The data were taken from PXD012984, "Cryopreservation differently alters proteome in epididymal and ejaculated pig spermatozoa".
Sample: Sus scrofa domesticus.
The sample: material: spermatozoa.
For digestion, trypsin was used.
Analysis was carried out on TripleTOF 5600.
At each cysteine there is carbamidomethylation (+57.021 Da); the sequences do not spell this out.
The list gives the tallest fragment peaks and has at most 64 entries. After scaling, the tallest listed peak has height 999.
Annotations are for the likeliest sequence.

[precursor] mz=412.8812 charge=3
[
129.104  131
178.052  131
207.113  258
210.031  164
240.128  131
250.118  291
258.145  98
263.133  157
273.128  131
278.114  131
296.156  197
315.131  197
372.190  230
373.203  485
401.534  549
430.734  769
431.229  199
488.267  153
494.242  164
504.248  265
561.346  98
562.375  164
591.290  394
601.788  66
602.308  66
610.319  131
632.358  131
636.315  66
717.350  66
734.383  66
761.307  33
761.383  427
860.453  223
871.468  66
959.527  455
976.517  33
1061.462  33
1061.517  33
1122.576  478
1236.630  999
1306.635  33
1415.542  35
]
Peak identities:
y1-H2O: 129.104
a2: 250.118
y2-H2O: 258.145
b2: 278.114
y6-H2O++: 372.190
y3: 373.203
y7++: 430.734
y4: 504.248
y6: 761.383
y7: 860.453
y8: 959.527
y9: 1122.576
precursor: 1236.630
Candidates, best first:
1. NYVVEKMPEK: 99%
Modified residues: none | Theoretical neutral mass: 1235.6220 Da | Mass error: -0.2 ppm | Bonds covered: 6 of 9 | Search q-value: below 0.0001 | Protein: Amine oxidase (IL4I1, A0A8D0TQD1) | Neutral mass: 1235.622 Da | Order taken from the database: E5-K6, P8-K10